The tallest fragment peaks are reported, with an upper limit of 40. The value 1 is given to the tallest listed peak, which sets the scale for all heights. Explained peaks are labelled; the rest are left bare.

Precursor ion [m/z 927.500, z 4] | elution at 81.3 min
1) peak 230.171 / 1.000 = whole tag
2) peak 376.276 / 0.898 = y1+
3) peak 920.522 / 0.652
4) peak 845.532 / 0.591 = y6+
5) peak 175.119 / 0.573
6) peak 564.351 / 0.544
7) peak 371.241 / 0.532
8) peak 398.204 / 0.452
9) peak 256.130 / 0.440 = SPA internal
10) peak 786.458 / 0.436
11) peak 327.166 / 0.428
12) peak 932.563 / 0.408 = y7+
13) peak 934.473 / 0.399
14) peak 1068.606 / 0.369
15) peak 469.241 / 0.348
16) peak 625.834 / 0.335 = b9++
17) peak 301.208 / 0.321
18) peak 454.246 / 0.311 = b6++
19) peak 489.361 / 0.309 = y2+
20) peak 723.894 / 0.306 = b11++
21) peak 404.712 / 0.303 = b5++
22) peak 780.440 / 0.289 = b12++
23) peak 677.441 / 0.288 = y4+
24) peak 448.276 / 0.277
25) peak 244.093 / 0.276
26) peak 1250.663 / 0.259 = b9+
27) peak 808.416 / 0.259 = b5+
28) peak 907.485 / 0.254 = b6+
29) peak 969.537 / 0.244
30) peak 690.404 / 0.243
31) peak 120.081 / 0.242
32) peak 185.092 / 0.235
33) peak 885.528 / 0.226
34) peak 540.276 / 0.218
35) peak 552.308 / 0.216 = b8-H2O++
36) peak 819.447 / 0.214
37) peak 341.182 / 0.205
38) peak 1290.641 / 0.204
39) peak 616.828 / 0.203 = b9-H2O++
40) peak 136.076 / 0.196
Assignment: (+229.16)-QPESHVLTEPVLQDSGVDLDSLSVSPASTLK(+229.16)
Assignment confidence: 90%
Explained intensity: 46%; From protein: Centrosomal protein of 68 kDa (Cep68, Q8C0D9); Organism: Mus musculus; Precursor neutral mass: 3705.971 Da; Residues whose order the peaks leave open: Q1-H5, L7-E9, P10-V11, Q13-V24, P26-A27, S28-T29
Probable second peptide in the scan: (+229.16)-AFLEENQLDYIIR (2+, m/z 927.01): 175.12 -> y1+, 448.28 -> b2+, 564.35 -> y4+, 690.40 -> b4+, 819.45 -> b5+, 920.52 -> y7+

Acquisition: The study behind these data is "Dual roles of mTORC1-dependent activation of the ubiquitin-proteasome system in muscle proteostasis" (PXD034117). The sample was taken from Mus musculus. Digestion protease: trypsin. The mass spectrometer was Q Exactive HF.